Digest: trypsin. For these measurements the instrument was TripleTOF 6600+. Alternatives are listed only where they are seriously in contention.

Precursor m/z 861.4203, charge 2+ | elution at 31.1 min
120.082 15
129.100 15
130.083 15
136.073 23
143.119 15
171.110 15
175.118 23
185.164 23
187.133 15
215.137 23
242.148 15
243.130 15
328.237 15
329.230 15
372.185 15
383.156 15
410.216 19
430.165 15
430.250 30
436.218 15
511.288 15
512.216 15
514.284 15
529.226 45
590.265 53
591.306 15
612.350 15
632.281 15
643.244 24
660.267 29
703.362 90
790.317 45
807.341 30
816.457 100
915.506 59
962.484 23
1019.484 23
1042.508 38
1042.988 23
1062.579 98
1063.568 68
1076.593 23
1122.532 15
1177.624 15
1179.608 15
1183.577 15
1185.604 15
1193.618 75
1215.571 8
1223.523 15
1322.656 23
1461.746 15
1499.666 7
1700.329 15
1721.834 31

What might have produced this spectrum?
  AVDNEMFVILC[Carbamidomethyl]SPAR	99%

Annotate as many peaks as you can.
120.082 = imm(F); 143.119 = a2+; 171.110 = b2+; 175.118 = y1+; 383.156 = b4-NH3+; 529.226 = b5+; 590.265 = y5+; 643.244 = b6-NH3+; 660.267 = b6+; 703.362 = y6+; 790.317 = b7-NH3+; 807.341 = b7+; 915.506 = y8+; 1019.484 = b9+; 1062.579 = y9+; 1193.618 = y10+; 1322.656 = y11+; 1721.834 = p+

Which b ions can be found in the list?
b2, b5, b6, b7 and b9.

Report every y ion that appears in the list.
y1, y5, y6, y8, y9, y10 and y11.